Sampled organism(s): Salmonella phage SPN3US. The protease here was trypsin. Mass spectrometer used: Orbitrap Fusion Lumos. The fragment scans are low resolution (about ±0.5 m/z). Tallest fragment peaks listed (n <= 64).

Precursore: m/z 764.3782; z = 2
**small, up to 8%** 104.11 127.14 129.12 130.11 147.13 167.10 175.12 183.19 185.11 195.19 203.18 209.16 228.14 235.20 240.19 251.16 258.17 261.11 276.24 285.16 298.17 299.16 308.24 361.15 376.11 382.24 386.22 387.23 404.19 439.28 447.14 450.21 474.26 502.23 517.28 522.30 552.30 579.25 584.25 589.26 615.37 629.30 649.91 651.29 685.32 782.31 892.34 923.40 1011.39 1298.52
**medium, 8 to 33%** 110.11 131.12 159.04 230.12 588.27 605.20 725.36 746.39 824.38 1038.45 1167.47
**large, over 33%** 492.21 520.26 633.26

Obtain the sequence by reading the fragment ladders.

The precursor, m/z 764.3782 with charge state 2+, has neutral mass 1526.742 Da.

y series, read from the C-terminus, starting from water plus a proton (19.018):
y1 147.13: +128.11 = K/Q
y2 276.24: +129.11 = E
y3 404.19: +127.95 = K/Q
y4 517.28: +113.09 = L/I
y5 588.27: +70.99 = A
y6 725.36: +137.09 = H
y7 824.38: +99.02 = V
y9 1038.45: +214.07 = tentatively D + V, or L/I + T, order unknown
y10 1167.47: +129.02 = E
y11 1298.52: +131.05 = M
Gap between the last y ion and the whole peptide (MH+): 229.23 = tentatively D + N, or K/Q + T, order unknown

Start at 1.007 (a proton) and follow the b series from the N-terminus:
b2 159.04: +158.03 = tentatively A + S, or G + T, order unknown
b3 230.12: +71.08 = A
b4 361.15: +131.03 = M
b6 605.20: +244.05 = tentatively D + E, or F + P, or L/I + M, or M(+15.99) + P, order unknown
b ion 1011.39: +406.19 = residues not identified by this step

Joining the ladders at b 605.20 and y 1038.45: 114.89 = D
Joining the ladders at b 605.20 and y 824.38: 99.18 = V

Sequence with mass gaps: <gap 158.03>AMEDVVHAL(K/Q)E(K/Q). Any L could be I.

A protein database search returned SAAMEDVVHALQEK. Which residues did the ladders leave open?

SA accounts for the 158.03 gap (calc. 158.069).
Total: 1526.740 Da calculated, 1526.742 Da from the precursor.

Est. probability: 0.99
Annotation:
- immonium M, 104.11
- immonium H, 110.11
- y1-H2O, 129.12
- a2, 131.12
- y1, 147.13
- b2, 159.04
- b3, 230.12
- y2-H2O, 258.17
- y2, 276.24
- b4, 361.15
- y3-H2O, 386.22
- y3-NH3, 387.23
- y3, 404.19
- y4, 517.28
- y9^2, 520.26
- y10^2, 584.25
- y5, 588.27
- y5+i, 589.26
- b6, 605.20
- y11^2, 649.91
- y12^2, 685.32
- y6, 725.36
- y7, 824.38
- b10, 1011.39
- y9, 1038.45
- y10, 1167.47
- y11, 1298.52